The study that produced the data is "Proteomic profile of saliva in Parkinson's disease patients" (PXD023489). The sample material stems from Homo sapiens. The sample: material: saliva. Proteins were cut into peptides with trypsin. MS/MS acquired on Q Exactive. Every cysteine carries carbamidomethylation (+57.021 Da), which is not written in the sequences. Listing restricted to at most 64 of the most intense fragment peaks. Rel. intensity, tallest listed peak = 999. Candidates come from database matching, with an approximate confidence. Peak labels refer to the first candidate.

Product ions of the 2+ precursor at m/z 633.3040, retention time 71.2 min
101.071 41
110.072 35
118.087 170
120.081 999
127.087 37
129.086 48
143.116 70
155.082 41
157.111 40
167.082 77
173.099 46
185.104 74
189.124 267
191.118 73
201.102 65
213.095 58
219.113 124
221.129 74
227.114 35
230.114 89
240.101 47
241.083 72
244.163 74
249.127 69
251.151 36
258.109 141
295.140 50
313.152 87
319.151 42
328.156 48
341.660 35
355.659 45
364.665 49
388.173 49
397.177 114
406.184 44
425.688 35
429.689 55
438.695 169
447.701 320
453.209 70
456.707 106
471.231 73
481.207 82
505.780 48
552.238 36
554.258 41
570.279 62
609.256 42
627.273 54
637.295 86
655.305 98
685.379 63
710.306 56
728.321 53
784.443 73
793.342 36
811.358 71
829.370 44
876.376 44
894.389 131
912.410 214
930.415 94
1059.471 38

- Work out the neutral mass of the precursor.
  From (m/z − 1.00728) × 2 we get 1264.593 Da.

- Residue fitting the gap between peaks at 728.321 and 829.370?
  A residue mass of 101.048, that of threonine (T), matches the observed gap of 101.049.

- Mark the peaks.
  118.09 = y(1) +V, 189.12 = y(2) +A, 258.11 = b(2) +QE, 627.27 = b(6), 728.32 = b(7) +T, 829.37 = b(8) +T, 930.42 = b(9) +T, 240.10 = b(2)-H2O, 241.08 = b(2)-NH3, 552.24 = b(5)-H2O, 710.31 = b(7)-H2O, 811.36 = b(8)-H2O, 912.41 = b(9)-H2O, 1059.47 = b(10)-H2O, 101.07 = a(1), 230.11 = a(2), 191.12 = internal FA-CO, 219.11 = internal FA, 295.14 = internal PSQ-H2O, 313.15 = internal PSQ, 120.08 = immonium F

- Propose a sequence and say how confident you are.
  QEPSQGTTTFAV
Posterior probability: 99%